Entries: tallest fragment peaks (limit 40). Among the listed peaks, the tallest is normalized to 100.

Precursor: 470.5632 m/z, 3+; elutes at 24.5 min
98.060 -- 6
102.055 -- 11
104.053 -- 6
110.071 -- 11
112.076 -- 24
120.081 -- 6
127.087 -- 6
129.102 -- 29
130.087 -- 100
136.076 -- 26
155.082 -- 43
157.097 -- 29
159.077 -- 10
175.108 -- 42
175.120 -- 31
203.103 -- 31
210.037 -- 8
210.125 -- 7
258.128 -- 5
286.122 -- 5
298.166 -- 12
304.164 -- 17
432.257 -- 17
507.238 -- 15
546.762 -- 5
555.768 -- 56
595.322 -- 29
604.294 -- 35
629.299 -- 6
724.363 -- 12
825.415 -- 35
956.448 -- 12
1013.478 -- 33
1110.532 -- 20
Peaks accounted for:
m/z 175.120: y1
m/z 304.164: y2
m/z 432.257: y3
m/z 595.322: y4
m/z 298.166: y4(2+)
m/z 724.363: y5
m/z 825.415: y6
m/z 956.448: y7
m/z 1013.478: y8
m/z 507.238: y8(2+)
m/z 1110.532: y9
m/z 555.768: y9(2+)
m/z 604.294: y10(2+)
m/z 203.103: b2
m/z 546.762: y9-H2O(2+)
m/z 175.108: a2
m/z 127.087: internal PG-CO
m/z 155.082: internal PG
m/z 286.122: internal PGM
m/z 102.055: imm E
m/z 104.053: imm M
m/z 136.076: imm Y
Top candidate: TTPPGMTEYKER, probability 99%
Protein match: Rhoptry neck protein RON3 (BN1205_064400, V4YW47)
Protein's organism: Toxoplasma gondii
Measured neutral mass: 1408.668 Da
Residues the ladder does not order: none

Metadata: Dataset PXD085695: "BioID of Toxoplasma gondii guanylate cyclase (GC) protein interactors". Species sampled: Toxoplasma gondii RH. Conditions of this sample: strain: RH; material: tachyzoites (purified from human foreskin fibroblasts); treatment: biotin 160 µM; time: 18 h; medium: D10 medium on human foreskin fibroblasts; extract: streptavidin pull-down of biotinylated proteins, on-bead trypsin digest. Proteins were subjected to digestion with trypsin. The data come from Q Exactive.